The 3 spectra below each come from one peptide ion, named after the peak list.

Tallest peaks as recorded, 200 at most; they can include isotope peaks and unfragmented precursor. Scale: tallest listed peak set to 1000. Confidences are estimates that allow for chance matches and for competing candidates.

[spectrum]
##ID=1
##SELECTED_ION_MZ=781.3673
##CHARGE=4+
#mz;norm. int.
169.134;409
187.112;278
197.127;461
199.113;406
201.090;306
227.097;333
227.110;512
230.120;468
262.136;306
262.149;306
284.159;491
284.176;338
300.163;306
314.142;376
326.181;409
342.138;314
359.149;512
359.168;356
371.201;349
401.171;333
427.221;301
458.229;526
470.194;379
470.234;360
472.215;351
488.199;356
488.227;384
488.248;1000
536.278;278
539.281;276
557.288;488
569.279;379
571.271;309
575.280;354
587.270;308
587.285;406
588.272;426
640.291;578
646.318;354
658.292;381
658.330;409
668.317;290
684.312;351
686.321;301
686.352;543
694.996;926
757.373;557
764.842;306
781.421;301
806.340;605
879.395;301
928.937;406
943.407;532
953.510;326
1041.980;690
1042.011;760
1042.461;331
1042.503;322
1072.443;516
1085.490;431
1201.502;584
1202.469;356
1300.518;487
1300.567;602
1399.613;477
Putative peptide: VSAEAEVAPVSPEVTQEVVEEHC[Carbamidomethyl]ASPEDK, probability 0.99
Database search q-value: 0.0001; Observed mass: 3121.440 Da
Peak identities: y_18^3 694.996; y_18^2 1041.980; y_7 806.340; y_11 1300.567; y_10 1201.502; b_8 757.373; b_7 686.352; y_8 943.407; b_5 458.229; y_9 1072.443; y_12 1399.613; y_19^2 1085.490; y_16^2 928.937; y_4 488.227; y_4-18 470.234; y_5 575.280; y_6 646.318; y_10^3 401.171; b_10 953.510; b_6 587.270; y_13^2 764.842; y_2 262.136; int(PEVT) 427.221; y_15^2 879.395; b_7-18 668.317; b_2 187.112

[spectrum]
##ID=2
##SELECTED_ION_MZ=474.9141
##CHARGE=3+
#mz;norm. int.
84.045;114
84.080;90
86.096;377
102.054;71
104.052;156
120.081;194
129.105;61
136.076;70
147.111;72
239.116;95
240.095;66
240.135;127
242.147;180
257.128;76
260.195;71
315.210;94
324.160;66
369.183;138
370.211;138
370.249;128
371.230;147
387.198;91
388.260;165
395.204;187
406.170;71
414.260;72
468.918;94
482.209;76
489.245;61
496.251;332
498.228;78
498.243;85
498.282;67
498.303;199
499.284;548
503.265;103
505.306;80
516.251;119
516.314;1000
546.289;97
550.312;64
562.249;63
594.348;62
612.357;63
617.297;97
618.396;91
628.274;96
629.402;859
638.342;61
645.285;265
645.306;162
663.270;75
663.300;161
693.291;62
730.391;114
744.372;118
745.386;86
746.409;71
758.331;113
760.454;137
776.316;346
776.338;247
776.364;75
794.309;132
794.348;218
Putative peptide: EKFEEMIQQIK, probability 0.99
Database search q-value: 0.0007; Observed mass: 1421.720 Da
Peak identities: y_4 516.314; y_5 629.402; y_4-17 499.284; Imm-L/I 86.096; b_5-18 645.285; b_6-18 776.338; b_6 794.348; y_4-18 498.303; Imm-F 120.081; y_3 388.260; b_5 663.300; Imm-M 104.052; y_3-17 371.230; int(IQQ) 370.211; y_6 760.454; y_3-18 370.249; b_2-18 240.135; b_4-18 516.251; Imm-E-18 84.045; y_5^2 315.210; precursor-18^3 468.918; b_3-18 387.198; Imm-K-17 84.080; int(QQ) 257.128; y_1 147.111; a_1 102.054; y_2 260.195; y_10-18^2 638.342

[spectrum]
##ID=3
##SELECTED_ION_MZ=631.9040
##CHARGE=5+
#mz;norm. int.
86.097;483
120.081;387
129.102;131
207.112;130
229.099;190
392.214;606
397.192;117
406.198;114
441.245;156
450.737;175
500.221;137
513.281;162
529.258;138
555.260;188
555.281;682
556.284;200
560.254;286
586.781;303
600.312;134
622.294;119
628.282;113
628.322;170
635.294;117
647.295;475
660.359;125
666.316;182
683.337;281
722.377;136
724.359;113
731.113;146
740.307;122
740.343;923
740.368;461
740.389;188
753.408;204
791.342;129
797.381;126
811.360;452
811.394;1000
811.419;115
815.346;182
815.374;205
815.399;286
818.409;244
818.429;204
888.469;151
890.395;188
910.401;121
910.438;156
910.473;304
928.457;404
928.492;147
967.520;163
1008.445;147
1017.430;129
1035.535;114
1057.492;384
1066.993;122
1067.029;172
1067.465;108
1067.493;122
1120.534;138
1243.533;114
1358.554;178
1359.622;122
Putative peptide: FGAFHSPALEDADFDGKPMVLVAGQYSTGK, probability 0.90
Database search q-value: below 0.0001; Observed mass: 3154.484 Da
Peak identities: y_8 811.394; y_5 555.281; y_4 392.214; Imm-L/I 86.097; b_6 647.295; y_7 740.368; b_9 928.457; Imm-F 120.081; b_10 1057.492; y_9 910.473; b_11^2 586.781; b_5 560.254; y_6 683.337; b_8 815.374; y_5+i 556.284; int(PM) 229.099; y_6-17 666.316; b_19-18^2 1008.445; b_10^2 529.258; y_1-18 129.102; b_8-18 797.381; b_20^2 1066.993; b_20^2+i 1067.493; b_12^2 622.294; y_8-18^2 397.192; y_8^2 406.198

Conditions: Species of origin: Homo sapiens. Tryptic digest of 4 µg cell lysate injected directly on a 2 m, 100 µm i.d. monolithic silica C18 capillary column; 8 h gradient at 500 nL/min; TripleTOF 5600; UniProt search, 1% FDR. Digested with trypsin. The instrument was TripleTOF 5600.